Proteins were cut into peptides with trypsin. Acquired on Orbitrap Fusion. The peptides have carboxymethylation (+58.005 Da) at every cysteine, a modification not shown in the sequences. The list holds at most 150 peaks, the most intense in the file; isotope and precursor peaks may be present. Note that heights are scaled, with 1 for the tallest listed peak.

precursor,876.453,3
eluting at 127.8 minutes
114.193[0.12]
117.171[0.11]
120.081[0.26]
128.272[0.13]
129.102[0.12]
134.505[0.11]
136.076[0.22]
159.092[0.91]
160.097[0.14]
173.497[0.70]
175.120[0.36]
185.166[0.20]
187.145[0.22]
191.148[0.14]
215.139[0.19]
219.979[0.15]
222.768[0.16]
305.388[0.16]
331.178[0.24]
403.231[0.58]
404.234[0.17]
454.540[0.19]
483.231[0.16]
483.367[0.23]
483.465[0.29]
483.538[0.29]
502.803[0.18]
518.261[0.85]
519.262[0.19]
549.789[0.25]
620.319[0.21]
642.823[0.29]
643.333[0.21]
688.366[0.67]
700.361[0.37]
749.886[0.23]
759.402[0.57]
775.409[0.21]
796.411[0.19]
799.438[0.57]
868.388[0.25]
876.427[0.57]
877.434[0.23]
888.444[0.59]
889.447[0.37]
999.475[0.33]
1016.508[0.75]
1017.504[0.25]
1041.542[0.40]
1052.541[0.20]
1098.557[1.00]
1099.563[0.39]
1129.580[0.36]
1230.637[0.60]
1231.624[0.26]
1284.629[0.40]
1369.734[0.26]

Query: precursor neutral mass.
2626.337 Da, which is the difference m/z − 1.00728 multiplied by 3.

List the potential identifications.
1. RVEESVVNQGWITLQEAGIN(deam)LDR (confident, 99%)

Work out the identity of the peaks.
{"1098.557": "b10", "159.092": "imm W", "518.261": "y4", "1016.508": "y9", "688.366": "y6", "1230.637": "y11", "888.444": "y8", "403.231": "y3", "799.438": "b7", "759.402": "y7", "1284.629": "b11", "1041.542": "b9", "1099.563": "b10 iso1", "700.361": "b6", "889.447": "y8 iso1", "1129.580": "y10", "175.120": "y1", "999.475": "y9-NH3", "642.823": "b11^2+", "120.081": "b2-NH3^2+", "549.789": "b10^2+", "1017.504": "y9 iso1", "749.886": "b13^2+", "187.145": "int IT-CO", "215.139": "int IT", "519.262": "y4 iso1", "404.234": "y3 iso1", "160.097": "imm W iso1"}